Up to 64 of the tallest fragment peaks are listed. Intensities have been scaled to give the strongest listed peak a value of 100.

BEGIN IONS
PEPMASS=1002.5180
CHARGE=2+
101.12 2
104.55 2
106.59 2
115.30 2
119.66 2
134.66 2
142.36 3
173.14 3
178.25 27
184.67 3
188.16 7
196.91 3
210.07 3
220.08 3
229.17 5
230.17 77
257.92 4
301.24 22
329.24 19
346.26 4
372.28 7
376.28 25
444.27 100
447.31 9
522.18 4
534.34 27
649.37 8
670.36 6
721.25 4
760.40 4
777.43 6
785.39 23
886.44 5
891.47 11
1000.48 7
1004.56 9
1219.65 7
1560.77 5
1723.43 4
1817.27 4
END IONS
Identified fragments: 376.28 = y1; 447.31 = y2; 534.34 = y3; 649.37 = y4; 777.43 = y5; 891.47 = y6; 1004.56 = y7; 1219.65 = y9; 1560.77 = y12; 329.24 = b1; 444.27 = b2; 670.36 = b4; 785.39 = b5; 886.44 = b6; 1000.48 = b7; 760.40 = y5-NH3; 301.24 = a1; 230.17 = cleaved tag
Putative IDs:
1. (tmt)-VDPEDTNLNQDSAK(tmt): 99%
PTMs: a TMT 6/10/11-plex tag on the N-terminus and a TMT 6/10/11-plex tag on K14; Calculated monoisotopic mass: 2003.0213 Da; Error: +0.1 ppm; Bond coverage: 12 of 13; Source protein: DnaJ homolog subfamily C member 21 (DNAJC21, Q5F1R6); Location: 412-425; Species: Homo sapiens; Measured neutral mass: 2003.021 Da

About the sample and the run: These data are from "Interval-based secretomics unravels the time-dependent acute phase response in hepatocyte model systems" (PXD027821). Derived from Homo sapiens. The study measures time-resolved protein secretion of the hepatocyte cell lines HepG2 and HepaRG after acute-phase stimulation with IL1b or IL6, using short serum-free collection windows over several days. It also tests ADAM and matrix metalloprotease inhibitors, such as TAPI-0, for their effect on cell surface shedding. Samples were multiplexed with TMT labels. Conditions of this sample: material: secretome (cell culture supernatant). The protease here was trypsin. Instrument | Q Exactive.